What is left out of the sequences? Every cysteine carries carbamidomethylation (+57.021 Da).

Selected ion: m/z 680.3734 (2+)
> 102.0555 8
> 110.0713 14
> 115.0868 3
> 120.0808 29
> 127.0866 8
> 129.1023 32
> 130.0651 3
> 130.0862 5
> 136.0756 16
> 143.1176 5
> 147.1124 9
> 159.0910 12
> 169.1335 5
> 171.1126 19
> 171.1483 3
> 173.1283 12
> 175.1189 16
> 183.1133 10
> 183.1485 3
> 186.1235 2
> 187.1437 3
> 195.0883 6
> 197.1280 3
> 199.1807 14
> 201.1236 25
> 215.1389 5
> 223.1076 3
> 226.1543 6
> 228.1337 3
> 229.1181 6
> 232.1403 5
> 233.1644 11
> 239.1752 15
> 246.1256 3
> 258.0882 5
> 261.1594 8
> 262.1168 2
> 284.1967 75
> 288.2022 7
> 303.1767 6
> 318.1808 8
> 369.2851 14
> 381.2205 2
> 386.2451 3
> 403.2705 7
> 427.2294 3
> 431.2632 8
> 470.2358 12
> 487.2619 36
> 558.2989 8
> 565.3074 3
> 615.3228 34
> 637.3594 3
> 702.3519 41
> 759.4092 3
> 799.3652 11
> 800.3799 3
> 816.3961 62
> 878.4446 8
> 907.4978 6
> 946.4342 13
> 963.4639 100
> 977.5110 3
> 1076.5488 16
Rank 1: LGLIFNSGAPSAGR [99%]
Mods: none; Formula: C60H98N18O18; Calculated monoisotopic mass: 1358.7306 Da; Precursor mass error: +1.2 ppm; Explained intensity: 62%; Protein match: Uncharacterized protein (DPMN_139111, A0A9D4G540); Position in protein: 320-333; Observed mass: 1358.732 Da; Order taken from the database: L1-G2, P10-S11
Peaks accounted for: 120.0808 is immonium F, 143.1176 is a2, 171.1126 is b2, 175.1189 is y1, 232.1403 is y2, 233.1644 is int. IF-CO, 261.1594 is int. IF, 262.1168 is int. FN, 284.1967 is b3, 303.1767 is y3, 431.2632 is int. GLIF, 470.2358 is y5-NH3, 487.2619 is y5, 558.2989 is y6, 615.3228 is y7, 702.3519 is y8, 799.3652 is y9-NH3, 816.3961 is y9, 946.4342 is y10-NH3, 963.4639 is y10, 1076.5488 is y11

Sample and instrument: Species of origin: Dreissena polymorpha. Digest: trypsin. Instrument = Q Exactive.